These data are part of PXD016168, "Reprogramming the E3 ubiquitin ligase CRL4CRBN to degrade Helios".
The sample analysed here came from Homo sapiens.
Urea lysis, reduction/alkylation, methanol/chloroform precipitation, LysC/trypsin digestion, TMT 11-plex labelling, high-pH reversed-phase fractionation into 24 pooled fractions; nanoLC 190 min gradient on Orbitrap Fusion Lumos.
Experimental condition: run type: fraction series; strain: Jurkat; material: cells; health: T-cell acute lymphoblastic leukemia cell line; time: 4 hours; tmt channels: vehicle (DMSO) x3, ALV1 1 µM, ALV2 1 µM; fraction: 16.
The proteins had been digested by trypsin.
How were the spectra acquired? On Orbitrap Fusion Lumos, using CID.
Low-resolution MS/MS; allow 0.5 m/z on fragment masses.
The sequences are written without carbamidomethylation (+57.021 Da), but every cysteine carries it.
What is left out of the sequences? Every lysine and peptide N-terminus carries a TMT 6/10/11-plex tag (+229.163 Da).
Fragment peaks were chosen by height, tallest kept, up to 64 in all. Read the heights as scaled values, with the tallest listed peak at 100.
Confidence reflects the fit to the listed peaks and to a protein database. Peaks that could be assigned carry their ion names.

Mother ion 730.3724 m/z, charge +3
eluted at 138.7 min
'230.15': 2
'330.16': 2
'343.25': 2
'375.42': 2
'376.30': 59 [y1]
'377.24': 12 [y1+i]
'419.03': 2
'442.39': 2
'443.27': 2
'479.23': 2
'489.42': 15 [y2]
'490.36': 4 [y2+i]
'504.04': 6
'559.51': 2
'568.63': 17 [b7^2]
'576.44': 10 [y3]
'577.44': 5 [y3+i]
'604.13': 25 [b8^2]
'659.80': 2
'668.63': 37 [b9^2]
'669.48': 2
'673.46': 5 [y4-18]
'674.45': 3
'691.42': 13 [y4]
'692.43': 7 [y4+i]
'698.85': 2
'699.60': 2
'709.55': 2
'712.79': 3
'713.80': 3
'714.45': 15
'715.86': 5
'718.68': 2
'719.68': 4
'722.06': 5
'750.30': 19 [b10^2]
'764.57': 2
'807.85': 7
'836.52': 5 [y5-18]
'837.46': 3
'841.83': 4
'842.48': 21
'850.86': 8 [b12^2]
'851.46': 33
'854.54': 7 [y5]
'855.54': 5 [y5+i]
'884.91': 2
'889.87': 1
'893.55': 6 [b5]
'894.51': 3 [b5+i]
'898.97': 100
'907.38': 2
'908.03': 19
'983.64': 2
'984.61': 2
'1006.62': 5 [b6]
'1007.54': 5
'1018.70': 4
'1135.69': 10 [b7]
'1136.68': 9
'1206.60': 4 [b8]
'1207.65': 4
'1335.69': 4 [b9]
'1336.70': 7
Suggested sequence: QQYDELEAEYDSLK (prob. 0.99)
Chemical formula: C91[13C]8H151N19[15N]2O34; Monoisotopic mass: 2188.0941 Da; Error: +0.6 ppm; Backbone bonds with an ion: 9 of 13; Source protein: Protein bicaudal D homolog 1 (BICD1, Q96G01); Neutral mass: 2188.095 Da